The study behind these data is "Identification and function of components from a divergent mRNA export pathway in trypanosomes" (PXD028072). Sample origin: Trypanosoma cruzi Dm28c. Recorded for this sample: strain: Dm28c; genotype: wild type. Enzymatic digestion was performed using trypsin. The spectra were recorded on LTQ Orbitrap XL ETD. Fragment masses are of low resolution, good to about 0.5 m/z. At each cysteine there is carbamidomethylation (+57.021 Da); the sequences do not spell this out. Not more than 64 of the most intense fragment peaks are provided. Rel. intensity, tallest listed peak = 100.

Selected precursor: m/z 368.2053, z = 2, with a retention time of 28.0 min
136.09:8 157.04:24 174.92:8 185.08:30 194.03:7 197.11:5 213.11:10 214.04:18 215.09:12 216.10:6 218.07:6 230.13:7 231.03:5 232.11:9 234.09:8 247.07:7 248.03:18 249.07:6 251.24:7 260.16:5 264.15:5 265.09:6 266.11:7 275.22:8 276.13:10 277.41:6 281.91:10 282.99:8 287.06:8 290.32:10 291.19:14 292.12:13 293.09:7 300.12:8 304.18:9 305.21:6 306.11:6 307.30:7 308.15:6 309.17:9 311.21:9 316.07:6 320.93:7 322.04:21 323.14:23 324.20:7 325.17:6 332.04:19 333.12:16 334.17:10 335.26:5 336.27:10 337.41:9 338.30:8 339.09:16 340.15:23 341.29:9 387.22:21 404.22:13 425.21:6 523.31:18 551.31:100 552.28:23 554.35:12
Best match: ALFAGEK, 0.90
Modified residues: none; Elemental formula: C34H54N8O10; Monoisotopic mass: 734.3963 Da; Error: -0.3 ppm; Explained intensity: 30%; Bonds covered: 4 of 6; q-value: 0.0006; From protein: Glucose-6-phosphate isomerase (TCDM_05039, V5DG44); Location: 132-138; Organism: Trypanosoma cruzi; Precursor neutral mass: 734.396 Da
Peaks accounted for: 551.31 y5 | 185.08 b2 | 157.04 a2 | 552.28 y5 isotope | 333.12 y3 | 404.22 y4 | 276.13 y2 | 304.18 a3 | 316.07 y3-NH3